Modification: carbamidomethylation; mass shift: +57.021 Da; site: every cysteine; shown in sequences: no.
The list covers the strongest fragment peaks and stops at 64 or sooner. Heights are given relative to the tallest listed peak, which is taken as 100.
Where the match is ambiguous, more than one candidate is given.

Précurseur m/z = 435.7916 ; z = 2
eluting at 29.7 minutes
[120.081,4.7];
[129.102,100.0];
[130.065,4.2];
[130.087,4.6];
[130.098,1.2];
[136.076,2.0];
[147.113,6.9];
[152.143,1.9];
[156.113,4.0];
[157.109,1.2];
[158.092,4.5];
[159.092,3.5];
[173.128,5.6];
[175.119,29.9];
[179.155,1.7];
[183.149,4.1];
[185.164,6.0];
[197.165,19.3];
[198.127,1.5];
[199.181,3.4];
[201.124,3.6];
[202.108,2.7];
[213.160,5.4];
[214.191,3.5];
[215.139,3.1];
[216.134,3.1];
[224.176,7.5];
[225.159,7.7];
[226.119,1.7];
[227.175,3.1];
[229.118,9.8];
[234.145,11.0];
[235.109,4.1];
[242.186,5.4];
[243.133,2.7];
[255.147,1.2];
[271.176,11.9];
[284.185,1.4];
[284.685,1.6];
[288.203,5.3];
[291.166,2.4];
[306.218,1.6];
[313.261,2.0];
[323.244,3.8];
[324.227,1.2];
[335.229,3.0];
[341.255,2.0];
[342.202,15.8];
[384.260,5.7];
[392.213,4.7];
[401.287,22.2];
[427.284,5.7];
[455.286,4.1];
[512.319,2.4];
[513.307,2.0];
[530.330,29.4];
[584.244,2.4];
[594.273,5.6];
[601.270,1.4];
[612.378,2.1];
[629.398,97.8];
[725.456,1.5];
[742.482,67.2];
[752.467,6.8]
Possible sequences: {"KLVEIIR": 0.90, "KLVEILR": 0.10}
PTMs: none; Bonds covered: 6 of 6; Neutral mass: 869.569 Da; Stretches of unproven order: none
Peak identities (first sequence):
| m/z | ion |
|---|---|
| 157.109 | y1-H2O |
| 158.092 | y1-NH3 |
| 175.119 | y1 |
| 185.164 | internal LV-CO |
| 199.181 | internal II-CO |
| 201.124 | internal VE-CO |
| 213.160 | internal LV |
| 214.191 | a2 |
| 215.139 | internal EI-CO |
| 224.176 | b2-H2O |
| 225.159 | b2-NH3 |
| 227.175 | internal II |
| 229.118 | internal VE |
| 242.186 | b2 |
| 243.133 | internal EI |
| 271.176 | y2-NH3 |
| 288.203 | y2 |
| 313.261 | a3 |
| 323.244 | b3-H2O |
| 324.227 | b3-NH3 |
| 341.255 | b3 |
| 342.202 | internal LVE |
| 384.260 | y3-NH3 |
| 401.287 | y3 |
| 455.286 | internal LVEI |
| 512.319 | y4-H2O |
| 513.307 | y4-NH3 |
| 530.330 | y4 |
| 629.398 | y5 |
| 725.456 | y6-NH3 |
| 742.482 | y6 |

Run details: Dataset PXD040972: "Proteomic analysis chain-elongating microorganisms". Recorded for this sample: organism: Clostridium kluyveri-dominated enrichment culture; material: cell pellet; medium: mineral medium. The proteins had been digested by trypsin. Mass spectrometer Q Exactive, fragmentation HCD.